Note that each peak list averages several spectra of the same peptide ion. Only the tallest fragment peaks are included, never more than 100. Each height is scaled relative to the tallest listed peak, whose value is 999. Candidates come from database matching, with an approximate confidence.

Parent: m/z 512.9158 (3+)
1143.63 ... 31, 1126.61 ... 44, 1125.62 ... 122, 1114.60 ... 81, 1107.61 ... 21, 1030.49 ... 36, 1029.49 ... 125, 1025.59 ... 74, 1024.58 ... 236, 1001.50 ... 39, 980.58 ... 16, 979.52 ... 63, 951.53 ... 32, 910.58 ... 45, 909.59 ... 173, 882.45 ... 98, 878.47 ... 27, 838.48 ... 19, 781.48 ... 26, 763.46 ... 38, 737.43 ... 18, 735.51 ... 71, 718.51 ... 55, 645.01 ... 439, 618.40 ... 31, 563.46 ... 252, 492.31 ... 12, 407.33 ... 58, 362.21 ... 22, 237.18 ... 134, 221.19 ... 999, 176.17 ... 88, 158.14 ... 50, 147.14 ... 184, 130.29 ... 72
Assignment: TFYTDSSGRDFIK
How sure: 99%
Other contenders: none in contention
Elemental formula: C69H101N17O23; Monoisotopic mass: 1535.7256 Da; Explained intensity: 71%; Bond coverage: 7 of 12; Stretches of unproven order: T1-F2, G8-D10, F11-I12
Interpreted peaks:
* 147.14 = y1
* 221.19 = a2
* 407.33 = y3
* 563.46 = y10++
* 645.01 = y11++
* 735.51 = y6
* 909.59 = y8
* 910.58 = y8 M+1
* 1024.58 = y9
* 1025.59 = y9 M+1
* 1107.61 = y10-H2O
* 1125.62 = y10
* 1126.61 = y10 M+1

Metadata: This one is from Zea mays. Fragmented using HCD. Fragment masses are of low resolution, good to about 0.5 m/z.